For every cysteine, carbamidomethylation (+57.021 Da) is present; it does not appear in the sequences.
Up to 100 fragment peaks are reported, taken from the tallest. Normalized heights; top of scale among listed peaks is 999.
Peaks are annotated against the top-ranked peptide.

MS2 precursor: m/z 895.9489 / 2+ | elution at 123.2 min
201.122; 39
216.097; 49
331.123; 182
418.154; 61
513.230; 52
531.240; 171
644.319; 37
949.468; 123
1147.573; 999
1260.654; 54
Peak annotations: 949.468 (y8+), 1147.573 (y10+), 1260.654 (y11+), 201.122 (b2+), 531.240 (b5+), 644.319 (b6+), 513.230 (b5-H2O+), 216.097 (int SQ), 331.123 (int SQD), 418.154 (int SSQD)
ID: LSSQDIPTPYNGTLER (prob. 90%)
PTMs: none
Formula: C77H123N21O28
Precursor mass error: -0.8 ppm
Explained intensity: 100%
Cleavages seen: 4 of 15
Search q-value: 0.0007

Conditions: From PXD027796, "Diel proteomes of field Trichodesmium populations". The peptides come from proteins digested with trypsin. Instrument | Q Exactive HF.